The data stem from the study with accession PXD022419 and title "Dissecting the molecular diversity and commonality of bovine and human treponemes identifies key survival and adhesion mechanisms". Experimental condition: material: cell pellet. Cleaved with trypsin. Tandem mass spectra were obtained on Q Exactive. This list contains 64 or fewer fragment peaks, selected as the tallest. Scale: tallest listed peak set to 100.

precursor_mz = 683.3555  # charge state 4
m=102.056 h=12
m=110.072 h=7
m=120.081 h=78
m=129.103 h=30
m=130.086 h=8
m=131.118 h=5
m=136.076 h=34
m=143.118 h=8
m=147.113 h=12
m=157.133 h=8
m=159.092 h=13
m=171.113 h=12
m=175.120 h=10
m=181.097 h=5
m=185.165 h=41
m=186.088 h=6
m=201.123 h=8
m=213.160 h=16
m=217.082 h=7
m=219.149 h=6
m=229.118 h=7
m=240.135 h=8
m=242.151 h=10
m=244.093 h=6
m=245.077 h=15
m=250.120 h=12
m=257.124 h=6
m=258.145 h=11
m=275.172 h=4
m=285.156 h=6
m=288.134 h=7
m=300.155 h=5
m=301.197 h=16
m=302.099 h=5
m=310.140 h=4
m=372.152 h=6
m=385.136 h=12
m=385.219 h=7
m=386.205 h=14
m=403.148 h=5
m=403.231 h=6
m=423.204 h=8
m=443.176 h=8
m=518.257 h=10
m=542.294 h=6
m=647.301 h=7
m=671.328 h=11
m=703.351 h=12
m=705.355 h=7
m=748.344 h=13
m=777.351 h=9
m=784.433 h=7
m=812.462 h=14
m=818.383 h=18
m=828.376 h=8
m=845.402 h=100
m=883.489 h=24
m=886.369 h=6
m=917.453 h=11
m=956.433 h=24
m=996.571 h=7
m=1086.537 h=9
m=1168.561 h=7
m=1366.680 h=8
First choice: VIEKDGGIAIDEGTFVLQPTEDQQK, 99%
Mods: none
Chemical formula: C119H192N30O43
Theoretical neutral mass: 2729.3760 Da
Precursor mass error: +6.2 ppm
Backbone bonds with an ion: 11 of 24
From protein: ABC transporter domain-containing protein (HMPREF9195_02272, A0AA87NKU6)
Observed mass: 2729.393 Da
Order not shown by the fragments: V1-I2, E3-A9, D11-V16, L17-Q18
Assignments: y1 +K at 147.113; y2 +Q at 275.172; y3 +Q at 403.231; y4 +D at 518.257; y5 +E at 647.301; y6 +T at 748.344; y7 +P at 845.402; y7^2 at 423.204; y9 +LQ at 1086.537; b2 +VI at 213.160; b9 at 883.489; b10 +I at 996.571; y1-H2O at 129.103; y1-NH3 at 130.086; y2-NH3 at 258.145; y3-H2O at 385.219; y3-NH3 at 386.205; y7-NH3 at 828.376; y8-NH3 at 956.433; a2 at 185.165; internal-GI-CO at 143.118; internal-GI at 171.113; internal-ID-CO at 201.123; internal-DE-CO at 217.082; internal-ID at 229.118; internal-LQ at 242.151; internal-DQ at 244.093; internal-DE at 245.077; internal-QQ at 257.124; internal-AID at 300.155; internal-DEG at 302.099; internal-DQQ at 372.152; internal-DEGT at 403.148; internal-PTED at 443.176; E immonium at 102.056; F immonium at 120.081